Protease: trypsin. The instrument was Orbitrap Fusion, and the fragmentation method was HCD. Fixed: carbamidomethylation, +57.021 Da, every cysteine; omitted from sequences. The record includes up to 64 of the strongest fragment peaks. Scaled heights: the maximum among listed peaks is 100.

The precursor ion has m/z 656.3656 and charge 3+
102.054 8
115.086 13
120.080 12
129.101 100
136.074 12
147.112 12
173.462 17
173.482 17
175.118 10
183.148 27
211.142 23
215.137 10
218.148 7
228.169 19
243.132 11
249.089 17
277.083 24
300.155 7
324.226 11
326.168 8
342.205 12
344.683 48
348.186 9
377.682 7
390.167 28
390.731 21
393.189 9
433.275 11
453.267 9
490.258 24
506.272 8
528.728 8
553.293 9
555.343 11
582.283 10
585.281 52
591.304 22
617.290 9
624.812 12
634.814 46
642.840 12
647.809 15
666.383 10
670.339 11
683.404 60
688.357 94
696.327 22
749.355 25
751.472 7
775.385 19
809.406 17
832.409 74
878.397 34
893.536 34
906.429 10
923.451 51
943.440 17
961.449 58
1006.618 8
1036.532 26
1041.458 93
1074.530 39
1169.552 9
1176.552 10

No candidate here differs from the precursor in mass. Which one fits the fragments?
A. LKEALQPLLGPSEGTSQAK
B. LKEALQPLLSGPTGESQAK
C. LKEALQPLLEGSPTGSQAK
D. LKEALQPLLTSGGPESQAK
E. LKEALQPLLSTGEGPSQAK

The answer is C, LKEALQPLLEGSPTGSQAK. Series b and y, matched ions: 12 for A, 11 for B, 17 for C, 11 for D and 11 for E.

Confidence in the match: almost certain
Fragment assignments: imm. E at 102.054 | y1-H2O at 129.101 | y1 at 147.112 | int PL-CO at 183.148 | int PL at 211.142 | int LE-CO at 215.137 | y2 at 218.148 | int LE at 243.132 | int LEG at 300.155 | int PLL at 324.226 | b6^2 at 342.205 | y7^2 at 344.683 | b7^2 at 390.731 | int PLLE at 453.267 | y5 at 490.258 | b5 at 555.343 | y6 at 591.304 | y13^2 at 642.840 | b6-NH3 at 666.383 | b6 at 683.404 | y7 at 688.357 | y8 at 775.385 | y9 at 832.409 | b8 at 893.536 | y10-H2O at 943.440 | y10 at 961.449 | b9 at 1006.618 | y11 at 1074.530
Likely interfering peptide: M[Oxidation]EINLNSFNSK (2+), giving b2 at 277.083 | y3 at 348.186 | b3 at 390.167 | y5 at 582.283 | b5 at 617.290 | y6 at 696.327 | y7 at 809.406 | y8 at 923.451 | y9 at 1036.532